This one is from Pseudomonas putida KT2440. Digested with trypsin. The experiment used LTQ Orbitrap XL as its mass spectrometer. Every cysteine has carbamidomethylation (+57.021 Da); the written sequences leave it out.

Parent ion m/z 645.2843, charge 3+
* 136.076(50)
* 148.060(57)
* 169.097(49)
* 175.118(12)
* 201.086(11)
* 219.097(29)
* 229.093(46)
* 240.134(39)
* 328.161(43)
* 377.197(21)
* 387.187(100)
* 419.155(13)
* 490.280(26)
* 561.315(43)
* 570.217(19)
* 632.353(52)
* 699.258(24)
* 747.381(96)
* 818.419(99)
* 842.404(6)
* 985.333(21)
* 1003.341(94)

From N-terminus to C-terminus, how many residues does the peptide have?
18 residues.

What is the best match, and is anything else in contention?
#1 HTSEDECSGLADAALMAR: secure

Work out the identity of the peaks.
* 818.419 = y8
* 747.381 = y7
* 1003.341 = b9
* 632.353 = y6
* 561.315 = y5
* 490.280 = y4
* 699.258 = b6
* 377.197 = y3
* 985.333 = b9-18
* 570.217 = b5
* 175.118 = y1

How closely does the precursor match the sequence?
The error is +0.3 ppm relative to the theoretical m/z of 645.2841.

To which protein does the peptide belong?
Regulatory protease (pmbA, Q88PA8), residues 104 to 121.

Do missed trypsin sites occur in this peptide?
There are none.

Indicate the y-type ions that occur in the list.
y1, y3, y4, y5, y6, y7 and y8.